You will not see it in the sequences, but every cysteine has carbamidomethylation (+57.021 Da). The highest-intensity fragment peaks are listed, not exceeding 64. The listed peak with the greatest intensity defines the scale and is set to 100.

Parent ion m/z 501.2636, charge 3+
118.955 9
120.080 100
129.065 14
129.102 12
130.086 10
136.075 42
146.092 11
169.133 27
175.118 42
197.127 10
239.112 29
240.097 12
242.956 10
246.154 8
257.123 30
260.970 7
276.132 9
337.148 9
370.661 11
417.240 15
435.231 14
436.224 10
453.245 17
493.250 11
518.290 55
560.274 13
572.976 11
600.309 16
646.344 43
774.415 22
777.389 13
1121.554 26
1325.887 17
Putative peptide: QQPVFQQQTLER - 99%
Modified residues: none; Elemental formula: C65H104N20O21; Monoisotopic mass: 1500.7685 Da; Precursor error: +0.3 ppm; Observed mass: 1500.769 Da
Fragment matches: 175.118 (y1), 417.240 (y3), 518.290 (y4), 646.344 (y5), 774.415 (y6), 257.123 (b2), 453.245 (b4), 600.309 (b5), 239.112 (b2-18), 240.097 (b2-17), 337.148 (b3-17), 435.231 (b4-18), 436.224 (b4-17), 169.133 (int PV-28), 197.127 (int PV), 276.132 (int FQ), 120.080 (immonium F)

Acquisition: Sample from Paramecium tetraurelia. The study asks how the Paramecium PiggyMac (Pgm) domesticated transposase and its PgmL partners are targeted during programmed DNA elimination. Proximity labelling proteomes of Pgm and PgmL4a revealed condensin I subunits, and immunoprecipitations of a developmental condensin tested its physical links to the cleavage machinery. Digest: trypsin. Instrument: timsTOF Pro 2.